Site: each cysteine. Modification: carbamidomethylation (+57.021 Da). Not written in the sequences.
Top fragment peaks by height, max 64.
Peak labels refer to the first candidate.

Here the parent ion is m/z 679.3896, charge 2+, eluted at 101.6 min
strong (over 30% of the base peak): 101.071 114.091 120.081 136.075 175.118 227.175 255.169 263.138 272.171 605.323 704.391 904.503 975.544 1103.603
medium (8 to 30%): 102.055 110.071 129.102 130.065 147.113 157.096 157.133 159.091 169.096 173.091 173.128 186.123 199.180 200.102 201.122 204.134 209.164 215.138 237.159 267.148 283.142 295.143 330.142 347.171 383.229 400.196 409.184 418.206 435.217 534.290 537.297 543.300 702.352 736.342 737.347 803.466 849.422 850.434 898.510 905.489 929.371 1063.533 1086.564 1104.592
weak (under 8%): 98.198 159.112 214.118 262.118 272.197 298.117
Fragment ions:
| m/z | ion |
|---|---|
| 147.113 | y1 |
| 435.217 | y5 |
| 534.290 | y6 |
| 605.323 | y7 |
| 704.391 | y8 |
| 803.466 | y9 |
| 904.503 | y10 |
| 975.544 | y11 |
| 1103.603 | y12 |
| 255.169 | b2 |
| 383.229 | b3 |
| 129.102 | y1-18 |
| 543.300 | y12-18^2 |
| 237.159 | b2-18 |
| 537.297 | b5-18 |
| 114.091 | a1 |
| 227.175 | a2 |
| 101.071 | immonium Q |
Call: (ac)-VLQATVVAVGSGSK [high, 98%]
PTMs: acetylation on the N-terminus; Calculated mass: 1356.7613 Da; Protein: 10 kDa heat shock protein, mitochondrial (HSPE1, P61604); Position in protein: 41-54; Species: Homo sapiens; Precursor neutral mass: 1356.765 Da

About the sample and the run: The origin of the sample is Homo sapiens. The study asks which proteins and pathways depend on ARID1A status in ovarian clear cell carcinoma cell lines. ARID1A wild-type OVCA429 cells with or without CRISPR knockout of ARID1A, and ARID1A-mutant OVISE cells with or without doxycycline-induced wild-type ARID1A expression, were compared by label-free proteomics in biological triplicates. Sample details: material: cultured cells; medium: RPMI 1640 with 10% fetal calf serum. Enzyme used for proteolysis: trypsin. Tandem mass spectra were obtained by HCD.